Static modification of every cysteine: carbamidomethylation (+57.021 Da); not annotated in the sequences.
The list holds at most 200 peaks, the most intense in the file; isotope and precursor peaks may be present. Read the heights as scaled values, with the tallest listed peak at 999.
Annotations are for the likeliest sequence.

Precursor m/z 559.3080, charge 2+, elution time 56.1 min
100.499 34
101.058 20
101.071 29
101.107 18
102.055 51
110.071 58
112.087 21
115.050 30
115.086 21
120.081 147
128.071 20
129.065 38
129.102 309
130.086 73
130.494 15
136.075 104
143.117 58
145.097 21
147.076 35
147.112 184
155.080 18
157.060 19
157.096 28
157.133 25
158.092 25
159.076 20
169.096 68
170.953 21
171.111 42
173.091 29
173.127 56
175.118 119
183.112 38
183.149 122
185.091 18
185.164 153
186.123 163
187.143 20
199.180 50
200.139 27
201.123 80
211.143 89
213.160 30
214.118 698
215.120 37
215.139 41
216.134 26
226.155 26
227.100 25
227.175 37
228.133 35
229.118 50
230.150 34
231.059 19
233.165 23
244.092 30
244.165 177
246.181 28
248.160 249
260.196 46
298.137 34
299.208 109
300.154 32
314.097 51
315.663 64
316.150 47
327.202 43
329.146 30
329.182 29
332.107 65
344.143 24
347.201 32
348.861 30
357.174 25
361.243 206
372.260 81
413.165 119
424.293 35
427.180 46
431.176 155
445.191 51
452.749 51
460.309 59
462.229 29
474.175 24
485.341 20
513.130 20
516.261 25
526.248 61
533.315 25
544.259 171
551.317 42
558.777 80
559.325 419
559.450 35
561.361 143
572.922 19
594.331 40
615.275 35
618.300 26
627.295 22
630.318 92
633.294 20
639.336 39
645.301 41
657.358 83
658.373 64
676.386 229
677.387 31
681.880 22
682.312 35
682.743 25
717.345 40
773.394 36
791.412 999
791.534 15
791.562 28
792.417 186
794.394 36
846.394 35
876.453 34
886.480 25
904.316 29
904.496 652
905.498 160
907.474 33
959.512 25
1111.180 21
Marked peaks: 147.112: y1+ +K, 248.160: y2+ +T, 361.243: y3+ +I, 460.309: y4+ +V, 561.361: y5+ +T, 676.386: y6+ +D, 791.412: y7+ +D, 904.496: y8+ +I, 452.749: y8++, 115.050: b2+ +GG, 214.118: b3+ +V, 327.202: b4+ +I, 129.102: y1-H2O+, 130.086: y1-NH3+, 230.150: y2-H2O+, 658.373: y6-H2O+, 773.394: y7-H2O+, 886.480: y8-H2O+, 186.123: a3+, 299.208: a4+, 157.096: int(GV), 173.127: int(TV-CO), 183.112: int(TV-H2O), 185.164: int(VI-CO), 187.143: int(IT-CO), 201.123: int(TV), 213.160: int(VI), 215.139: int(IT), 229.118: int(ID), 231.059: int(DD), 298.137: int(DTV-H2O), 314.097: int(DDT-H2O), 316.150: int(DTV), 332.107: int(DDT), 344.143: int(IDD), 431.176: int(DDTV), 445.191: int(IDDT), 101.107: immonium K, 215.120: b3+ isotope, 677.387: y6+ isotope, 792.417: y7+ isotope, 905.498: y8+ isotope
Match: GGVIDDTVITK, probability 99%
PTMs: none
Monoisotopic mass: 1116.6027 Da
Error: -1.1 ppm
Share of listed intensity explained: 58%
Cleavages seen: 9 of 10
Source protein: Aminomethyltransferase, mitochondrial (AXG93_1474s1190, A0A176WBQ4)
Position in protein: 554-564
Species: Marchantia polymorpha

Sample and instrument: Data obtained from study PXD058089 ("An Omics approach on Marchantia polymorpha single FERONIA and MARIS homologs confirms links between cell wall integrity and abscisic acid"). Origin (species): Marchantia polymorpha. The sample: run type: fraction series; material: thallus with rhizoids; pooled conditions: Tak-1, Tak-2, Mpfer-1, Mpmri-1; extract: strong cation exchange fractionation; fraction: SCX fraction 8. The digest was prepared with trypsin. These are HCD spectra acquired on Q Exactive Plus.